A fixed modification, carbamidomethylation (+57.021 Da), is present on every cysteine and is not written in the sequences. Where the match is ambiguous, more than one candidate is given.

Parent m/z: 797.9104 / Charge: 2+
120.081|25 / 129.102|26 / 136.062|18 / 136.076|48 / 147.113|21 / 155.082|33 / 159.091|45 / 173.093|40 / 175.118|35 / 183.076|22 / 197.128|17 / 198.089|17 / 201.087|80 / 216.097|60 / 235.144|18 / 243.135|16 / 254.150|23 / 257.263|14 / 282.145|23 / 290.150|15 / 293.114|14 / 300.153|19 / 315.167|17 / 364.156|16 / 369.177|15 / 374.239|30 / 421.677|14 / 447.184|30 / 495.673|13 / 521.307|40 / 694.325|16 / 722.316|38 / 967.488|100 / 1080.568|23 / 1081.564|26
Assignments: immonium F = 120.08, y1-H2O = 129.10, immonium Y = 136.08, y1 = 147.11, int(PG) = 155.08, a2 = 173.09, b2-H2O = 183.08, int(SQ-H2O) = 198.09, b2 = 201.09, int(SQ) = 216.10, b3-H2O = 282.15, int(YE) = 293.11, b3 = 300.15, int(VSQ) = 315.17, b4-H2O = 369.18, y4 = 374.24, int(PGYE) = 447.18, y5 = 521.31, y9 = 967.49, y10 = 1080.57, y10 M+1 = 1081.56
Peptide candidates:
- EAVSQLPGYEFGAVK (confident, 99%)
Modified residues: none; Precursor mass error: +1.5 ppm; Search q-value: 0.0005; Protein: Alpha-2-macroglobulin (PMI1851, B4EZT9); Neutral mass: 1593.806 Da; Order not fixed by the main ion series: E1-A2, S4-Q5, P7-E10, G12-V14

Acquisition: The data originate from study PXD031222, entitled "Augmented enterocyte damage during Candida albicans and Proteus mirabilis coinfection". Organisms in this study: Candida albicans and Proteus mirabilis HI4320. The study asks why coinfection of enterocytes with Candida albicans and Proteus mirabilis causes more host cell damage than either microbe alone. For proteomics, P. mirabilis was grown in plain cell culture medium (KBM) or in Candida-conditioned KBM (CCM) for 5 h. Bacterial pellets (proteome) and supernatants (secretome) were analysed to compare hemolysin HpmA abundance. Digestion enzyme: trypsin. For these measurements the instrument was Q Exactive HF.